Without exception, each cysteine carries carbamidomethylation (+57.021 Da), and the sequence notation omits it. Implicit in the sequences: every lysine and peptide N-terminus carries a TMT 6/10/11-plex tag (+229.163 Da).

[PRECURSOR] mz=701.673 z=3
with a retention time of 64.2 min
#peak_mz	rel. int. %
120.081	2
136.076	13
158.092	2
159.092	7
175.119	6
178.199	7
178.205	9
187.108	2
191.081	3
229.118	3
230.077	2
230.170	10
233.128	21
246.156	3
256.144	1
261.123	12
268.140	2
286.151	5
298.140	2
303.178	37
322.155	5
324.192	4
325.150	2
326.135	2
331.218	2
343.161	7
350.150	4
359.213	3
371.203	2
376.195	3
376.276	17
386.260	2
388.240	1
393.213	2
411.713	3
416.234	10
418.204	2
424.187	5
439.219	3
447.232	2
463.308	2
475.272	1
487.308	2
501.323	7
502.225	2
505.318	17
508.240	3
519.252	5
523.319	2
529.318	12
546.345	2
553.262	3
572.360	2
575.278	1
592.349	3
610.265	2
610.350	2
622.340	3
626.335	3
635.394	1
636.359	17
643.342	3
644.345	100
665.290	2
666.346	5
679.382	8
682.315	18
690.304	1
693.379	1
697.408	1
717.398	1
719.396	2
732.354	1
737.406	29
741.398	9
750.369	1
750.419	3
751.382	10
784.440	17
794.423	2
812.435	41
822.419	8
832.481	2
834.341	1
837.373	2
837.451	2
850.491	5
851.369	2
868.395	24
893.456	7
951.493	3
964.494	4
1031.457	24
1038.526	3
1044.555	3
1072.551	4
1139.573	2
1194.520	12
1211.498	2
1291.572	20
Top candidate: EGIDPAPYYWYTDQR
ID confidence: 99%
Calculated mass: 2101.9948 Da
Share of listed intensity explained: 65%
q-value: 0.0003
Protein: Asparagine--tRNA ligase, cytoplasmic (Nars1, Q8BP47)
Taxon: Mus musculus
Precursor neutral mass: 2101.997 Da
Residues whose order the peaks leave open: none
Identified fragments: 175.119 -> y1 | 303.178 -> y2 | 418.204 -> y3 | 519.252 -> y4 | 682.315 -> y5 | 868.395 -> y6 | 1031.457 -> y7 | 1194.520 -> y8 | 1291.572 -> y9 | 359.213 -> b1 | 416.234 -> b2 | 529.318 -> b3 | 644.345 -> b4 | 741.398 -> b5 | 812.435 -> b6 | 1072.551 -> b8 | 158.092 -> y1-NH3 | 286.151 -> y2-NH3 | 502.225 -> y4-NH3 | 665.290 -> y5-NH3 | 851.369 -> y6-NH3 | 626.335 -> b4-H2O | 794.423 -> b6-H2O | 331.218 -> a1 | 388.240 -> a2 | 501.323 -> a3 | 784.440 -> a6 | 1044.555 -> a8 | 229.118 -> ID internal | 233.128 -> PY-CO internal | 261.123 -> PY internal | 322.155 -> YW-CO internal | 350.150 -> YW internal | 424.187 -> PYY internal | 610.265 -> PYYW internal | 136.076 -> imm. Y | 159.092 -> imm. W | 230.170 -> cleaved tag

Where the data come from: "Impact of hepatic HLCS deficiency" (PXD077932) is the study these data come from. The sample comes from Mus musculus. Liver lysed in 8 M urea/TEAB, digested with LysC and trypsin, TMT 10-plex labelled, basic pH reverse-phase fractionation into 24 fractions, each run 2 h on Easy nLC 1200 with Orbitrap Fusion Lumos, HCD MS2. The sample: run type: fraction series; material: liver; genotype: Hlcs floxed; time: 24 h fasted; tmt mix: eGFP-injected control and iCre-injected Hlcs liver knockout; fraction: 15. Protein digestion was performed with trypsin. Fragmentation was carried out by HCD, with Orbitrap Fusion Lumos as the instrument.